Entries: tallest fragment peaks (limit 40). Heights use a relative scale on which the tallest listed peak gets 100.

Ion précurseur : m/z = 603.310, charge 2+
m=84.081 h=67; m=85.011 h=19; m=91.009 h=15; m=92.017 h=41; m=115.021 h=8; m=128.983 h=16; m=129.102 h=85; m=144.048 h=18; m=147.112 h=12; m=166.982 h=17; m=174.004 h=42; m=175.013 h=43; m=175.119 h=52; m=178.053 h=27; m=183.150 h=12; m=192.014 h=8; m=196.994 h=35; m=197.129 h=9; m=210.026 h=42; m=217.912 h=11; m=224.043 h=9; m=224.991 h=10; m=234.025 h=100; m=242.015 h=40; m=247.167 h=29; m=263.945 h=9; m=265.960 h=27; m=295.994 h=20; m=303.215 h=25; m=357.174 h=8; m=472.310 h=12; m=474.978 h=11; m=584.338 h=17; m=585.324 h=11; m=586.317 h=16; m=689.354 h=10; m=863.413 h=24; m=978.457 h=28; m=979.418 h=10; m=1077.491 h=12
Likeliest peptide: KVDSSGEAEKR (confidence 0.90)
Formula: C48H84N16O20 | Theoretical neutral mass: 1204.6048 Da | Bonds covered: 6 of 10 | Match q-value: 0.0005 | Measured neutral mass: 1204.605 Da | Residues the ladder does not order: G6-E9
Marked peaks: K-NH3 immonium at 84.081, y1 at 175.119, y2 at 303.215, y6 at 689.354, y8 at 863.413, y9 at 978.457, y10 at 1077.491

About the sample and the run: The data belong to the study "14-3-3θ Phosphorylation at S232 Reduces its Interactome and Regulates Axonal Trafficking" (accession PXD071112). The specimen is from Mus musculus. Recorded for this sample: material: cerebral cortex; genotype: 14-3-3θ S232A knock-in; sex: male; time: 3 months of age; extract: anti-14-3-3θ immunoprecipitation. The proteins underwent trypsin digestion. The mass spectrometer used was LTQ Orbitrap Velos, with HCD as the fragmentation method.